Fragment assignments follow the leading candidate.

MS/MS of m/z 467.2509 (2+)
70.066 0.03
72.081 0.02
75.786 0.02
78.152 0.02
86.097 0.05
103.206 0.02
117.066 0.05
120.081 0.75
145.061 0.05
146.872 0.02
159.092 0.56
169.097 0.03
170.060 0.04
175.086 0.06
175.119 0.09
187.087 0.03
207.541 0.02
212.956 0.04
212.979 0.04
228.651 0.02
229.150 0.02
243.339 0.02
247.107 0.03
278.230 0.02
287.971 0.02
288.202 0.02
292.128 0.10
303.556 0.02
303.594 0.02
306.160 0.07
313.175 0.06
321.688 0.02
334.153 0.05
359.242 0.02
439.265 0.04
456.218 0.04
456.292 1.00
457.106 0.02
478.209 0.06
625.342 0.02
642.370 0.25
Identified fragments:
- 175.119: y1
- 288.202: y2
- 359.242: y3
- 456.292: y4
- 228.651: y4²⁺
- 642.370: y5
- 321.688: y5²⁺
- 145.061: b2
- 292.128: b3
- 478.209: b4
- 439.265: y4-NH3
- 625.342: y5-NH3
- 313.175: y5-NH3²⁺
- 117.066: a2
- 169.097: int PA
- 306.160: int FW-CO
- 334.153: int FW
- 70.066: P immonium
- 86.097: L/I immonium
- 120.081: F immonium
- 159.092: W immonium
Peptide: SGFWPALR
Probability correct: 99%
Other contenders: -
Modified residues: none | Formula: C45H64N12O10 | Bond coverage: 6 of 7 | Protein match: Peroxisomal membrane protein 2 (PXMP2, Q2KIY1) | Protein positions: 147-154

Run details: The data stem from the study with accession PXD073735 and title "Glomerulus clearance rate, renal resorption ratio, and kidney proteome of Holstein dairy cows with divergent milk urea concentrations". The sample under study is from Bos taurus. The sample: strain: German Holstein; material: kidney cortex and medulla; medium: total mixed ration, 15% crude protein. For digestion, trypsin was used. MS instrument: Q Exactive HF.